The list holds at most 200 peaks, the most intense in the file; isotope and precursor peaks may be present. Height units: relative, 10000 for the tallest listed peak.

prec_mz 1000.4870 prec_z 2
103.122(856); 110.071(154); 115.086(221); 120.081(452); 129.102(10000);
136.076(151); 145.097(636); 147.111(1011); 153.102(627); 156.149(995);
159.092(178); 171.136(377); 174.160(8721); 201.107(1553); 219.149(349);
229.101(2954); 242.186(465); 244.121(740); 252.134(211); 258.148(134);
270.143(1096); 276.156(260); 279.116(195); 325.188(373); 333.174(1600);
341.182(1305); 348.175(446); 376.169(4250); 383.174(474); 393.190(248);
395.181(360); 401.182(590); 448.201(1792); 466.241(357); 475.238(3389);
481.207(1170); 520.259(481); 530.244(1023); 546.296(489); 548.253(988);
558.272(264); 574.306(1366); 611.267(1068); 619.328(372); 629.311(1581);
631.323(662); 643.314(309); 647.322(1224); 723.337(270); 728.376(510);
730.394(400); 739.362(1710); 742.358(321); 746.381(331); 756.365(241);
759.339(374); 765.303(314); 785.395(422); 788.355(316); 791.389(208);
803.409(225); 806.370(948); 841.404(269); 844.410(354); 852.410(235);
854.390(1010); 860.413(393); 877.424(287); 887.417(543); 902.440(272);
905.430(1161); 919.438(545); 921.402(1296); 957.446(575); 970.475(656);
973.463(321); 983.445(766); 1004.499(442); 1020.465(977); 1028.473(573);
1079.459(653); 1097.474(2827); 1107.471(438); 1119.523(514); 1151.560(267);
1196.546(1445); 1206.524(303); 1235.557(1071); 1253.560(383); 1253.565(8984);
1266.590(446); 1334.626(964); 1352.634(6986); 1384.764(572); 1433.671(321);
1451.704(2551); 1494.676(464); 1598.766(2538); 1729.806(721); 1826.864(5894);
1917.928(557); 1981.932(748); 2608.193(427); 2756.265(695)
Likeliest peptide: TAPMFVVGVNEDKYN[Deamidated]GEK via the M+1 peak 90%
Calculated monoisotopic mass: 1997.9404 Da; Intensity explained: 68%; Backbone bonds with an ion: 15 of 17
Ion assignments:
129.10	y1-H2O
1253.57	y11
1352.63	y12
1826.86	y16
376.17	internal PMF
475.24	internal PMFV
229.10	internal PM
1097.47	y9
1451.70	y13
1598.77	y14
448.20	y4
739.36	y6
333.17	y3
629.31	b6-H2O
201.11	internal PM-CO
1196.55	y10
574.31	internal PMFVV
647.32	b6
905.43	y16-NH3²⁺
270.14	b3
1235.56	y11-H2O
611.27	y5
530.24	b5-H2O
147.11	y1
854.39	y7
548.25	b5
1334.63	y12-H2O
1729.81	y15
631.32	internal PMFVVG
1079.46	y9-H2O
145.10	a2
401.18	b4
728.38	b7-H2O
520.26	a5
383.17	b4-H2O
120.08	F immonium
785.40	b8-H2O
619.33	a6
746.38	b7
276.16	y2
803.41	b8
252.13	b3-H2O
279.12	internal MF
136.08	Y immonium
258.15	y2-H2O

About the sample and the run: For digestion, trypsin was used.